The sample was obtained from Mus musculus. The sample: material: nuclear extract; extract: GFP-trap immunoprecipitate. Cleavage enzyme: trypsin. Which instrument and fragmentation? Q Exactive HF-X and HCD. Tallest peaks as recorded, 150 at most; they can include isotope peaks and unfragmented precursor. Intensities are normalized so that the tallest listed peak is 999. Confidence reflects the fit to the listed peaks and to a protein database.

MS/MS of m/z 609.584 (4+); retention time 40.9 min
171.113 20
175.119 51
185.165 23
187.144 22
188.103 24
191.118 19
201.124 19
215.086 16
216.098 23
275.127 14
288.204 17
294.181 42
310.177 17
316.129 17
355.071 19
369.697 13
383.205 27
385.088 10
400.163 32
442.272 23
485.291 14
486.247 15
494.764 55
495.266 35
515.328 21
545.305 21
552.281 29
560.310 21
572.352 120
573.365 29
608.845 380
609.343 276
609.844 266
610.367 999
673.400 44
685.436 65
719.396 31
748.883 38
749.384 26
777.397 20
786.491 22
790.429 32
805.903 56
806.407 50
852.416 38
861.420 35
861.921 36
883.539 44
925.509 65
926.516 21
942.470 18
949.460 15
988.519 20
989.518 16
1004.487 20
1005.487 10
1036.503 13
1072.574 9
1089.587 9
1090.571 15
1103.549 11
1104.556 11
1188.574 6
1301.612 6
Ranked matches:
  FDHLADRKPQSKEPTLGNLLR, 90%
Elemental formula: C107H175N33O32 | Calculated monoisotopic mass: 2434.3081 Da | Explained intensity: 11% | Bonds covered: 8 of 20 | Taxon: Mus musculus | Precursor neutral mass: 2434.307 Da
Peak labels: y1 at 175.12, y2 at 288.20, b3 at 400.16, y8^2+ at 442.27, y4 at 515.33, y5 at 572.35, y6 at 685.44, y7 at 786.49, y8 at 883.54